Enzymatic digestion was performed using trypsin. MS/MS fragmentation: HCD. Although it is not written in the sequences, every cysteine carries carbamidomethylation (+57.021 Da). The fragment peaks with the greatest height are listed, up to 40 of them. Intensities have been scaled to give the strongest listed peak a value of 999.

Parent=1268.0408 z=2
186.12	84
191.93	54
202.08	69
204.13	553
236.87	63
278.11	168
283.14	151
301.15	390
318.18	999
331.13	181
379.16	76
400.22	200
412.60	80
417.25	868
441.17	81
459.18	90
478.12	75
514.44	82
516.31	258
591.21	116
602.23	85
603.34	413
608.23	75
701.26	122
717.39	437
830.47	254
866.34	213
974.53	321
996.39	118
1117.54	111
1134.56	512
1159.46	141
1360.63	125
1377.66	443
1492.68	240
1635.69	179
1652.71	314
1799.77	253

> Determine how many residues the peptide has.
The peptide has 23 residues.

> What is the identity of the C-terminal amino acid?
K (lysine).

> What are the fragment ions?
186.12 y2-H2O, 202.08 internal NS, 204.13 y2, 278.11 b2, 301.15 y3-NH3, 318.18 y3, 331.13 internal TGGD, 379.16 b3, 400.22 y4-NH3, 417.25 y4, 516.31 y5, 591.21 b6-NH3, 603.34 y6, 608.23 b6, 717.39 y7, 830.47 y8, 866.34 b8-NH3, 974.53 y10, 1117.54 y11-NH3, 1134.56 y11, 1360.63 y13-NH3, 1377.66 y13, 1492.68 y14, 1635.69 y15-NH3, 1652.71 y15, 1799.77 y16

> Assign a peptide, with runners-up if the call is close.
YNTGGDQFCDGWCGSLNSVVNGK
Confidence: high